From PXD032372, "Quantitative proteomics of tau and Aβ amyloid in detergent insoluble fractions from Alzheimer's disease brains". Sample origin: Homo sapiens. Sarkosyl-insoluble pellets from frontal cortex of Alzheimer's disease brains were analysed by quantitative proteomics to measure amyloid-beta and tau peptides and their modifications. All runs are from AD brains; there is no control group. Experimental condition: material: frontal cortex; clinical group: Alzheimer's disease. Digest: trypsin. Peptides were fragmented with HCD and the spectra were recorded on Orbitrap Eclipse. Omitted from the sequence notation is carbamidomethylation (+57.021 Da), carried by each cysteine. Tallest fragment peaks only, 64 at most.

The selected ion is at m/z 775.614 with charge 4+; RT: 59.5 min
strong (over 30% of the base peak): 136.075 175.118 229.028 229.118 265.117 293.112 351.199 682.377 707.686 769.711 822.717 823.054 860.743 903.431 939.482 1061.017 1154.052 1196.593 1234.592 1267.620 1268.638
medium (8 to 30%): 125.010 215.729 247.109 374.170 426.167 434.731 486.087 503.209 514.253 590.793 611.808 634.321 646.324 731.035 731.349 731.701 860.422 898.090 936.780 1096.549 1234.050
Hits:
  EYVELCDAAGRPDQEVAQEAWQNHKR (fairly high, 90%)
Elemental formula: C131H199N41O45S; Calculated monoisotopic mass: 3098.4264 Da; Backbone bonds with an ion: 11 of 25; Stretches of unproven order: E1-Y2, C6-D7, A8-V16, Q18-E19, Q22-K25
Ion assignments: 136.075 is imm(Y); 175.118 is y1; 229.118 is internal VE; 265.117 is a2; 293.112 is b2; 374.170 is b3-H2O; 434.731 is y6^2+; 503.209 is b4-H2O; 634.321 is b5; 682.377 is y5; 731.035 is y19^3+; 822.717 is y21^3+; 860.422 is y22^3+; 903.431 is y23^3+; 939.482 is y7; 1196.593 is y9; 1267.620 is y10